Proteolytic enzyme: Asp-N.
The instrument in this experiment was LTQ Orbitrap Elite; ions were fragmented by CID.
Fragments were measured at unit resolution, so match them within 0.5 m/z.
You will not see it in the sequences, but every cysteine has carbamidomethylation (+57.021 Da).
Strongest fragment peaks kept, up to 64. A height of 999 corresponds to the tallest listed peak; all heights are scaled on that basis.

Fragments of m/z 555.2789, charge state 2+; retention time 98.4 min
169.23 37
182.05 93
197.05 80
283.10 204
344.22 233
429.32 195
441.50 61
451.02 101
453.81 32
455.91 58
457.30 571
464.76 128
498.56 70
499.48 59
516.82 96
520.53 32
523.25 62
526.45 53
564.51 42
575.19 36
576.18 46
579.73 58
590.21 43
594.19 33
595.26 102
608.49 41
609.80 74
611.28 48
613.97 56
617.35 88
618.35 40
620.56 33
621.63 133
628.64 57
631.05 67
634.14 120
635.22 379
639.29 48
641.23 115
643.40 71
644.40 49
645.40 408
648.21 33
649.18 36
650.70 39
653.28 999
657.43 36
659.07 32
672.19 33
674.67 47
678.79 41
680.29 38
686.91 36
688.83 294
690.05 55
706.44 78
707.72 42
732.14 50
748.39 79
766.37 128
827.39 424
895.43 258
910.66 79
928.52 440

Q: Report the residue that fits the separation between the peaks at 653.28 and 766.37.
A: gap=113.09; residue=leucine or isoleucine (L/I); residue mass=113.08

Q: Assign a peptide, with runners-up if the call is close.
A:
- PVFLPSGETY (99%)

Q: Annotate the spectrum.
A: 653.28 y6; 457.30 b4; 928.52 b9; 827.39 b8; 895.43 y8-H2O; 344.22 b3; 283.10 y2; 429.32 a4; 766.37 y7; 641.23 b6; 182.05 y1; 197.05 b2; 748.39 y7-H2O; 680.29 b7-H2O